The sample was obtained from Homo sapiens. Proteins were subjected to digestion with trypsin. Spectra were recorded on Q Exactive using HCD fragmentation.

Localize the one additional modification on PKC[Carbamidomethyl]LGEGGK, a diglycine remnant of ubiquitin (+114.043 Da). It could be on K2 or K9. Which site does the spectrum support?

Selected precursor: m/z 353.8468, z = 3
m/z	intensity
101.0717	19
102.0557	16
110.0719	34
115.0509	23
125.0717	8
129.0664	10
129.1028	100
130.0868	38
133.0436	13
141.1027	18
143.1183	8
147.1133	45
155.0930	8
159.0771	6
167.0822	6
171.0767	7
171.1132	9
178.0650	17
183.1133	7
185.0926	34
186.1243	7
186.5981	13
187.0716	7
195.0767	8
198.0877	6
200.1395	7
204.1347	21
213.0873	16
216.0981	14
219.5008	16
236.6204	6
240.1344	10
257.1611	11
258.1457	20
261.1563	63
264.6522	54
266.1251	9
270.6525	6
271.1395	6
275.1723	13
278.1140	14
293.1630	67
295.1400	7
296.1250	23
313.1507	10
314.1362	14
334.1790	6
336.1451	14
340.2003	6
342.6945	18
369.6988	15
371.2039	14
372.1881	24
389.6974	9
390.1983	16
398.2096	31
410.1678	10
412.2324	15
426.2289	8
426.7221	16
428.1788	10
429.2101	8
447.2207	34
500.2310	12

The modification must be on K2, not on K9, to fit y1 at 147.1133, y2 at 204.1347 and y5 at 447.2207. K2 is the modified position, so the peptide reads PK[GG]C[Carbamidomethyl]LGEGGK.

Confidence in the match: 99%
Identified fragments:
imm. E: 102.06
y1-H2O: 129.10
y1-NH3: 130.09
imm. C(cam): 133.04
y1: 147.11
y2-H2O: 186.12
y4-H2O^2: 186.60
y2: 204.13
y3: 261.16
b2: 340.20
y4-H2O: 372.19
y4: 390.20
y5-H2O: 429.21
y5: 447.22
b3: 500.23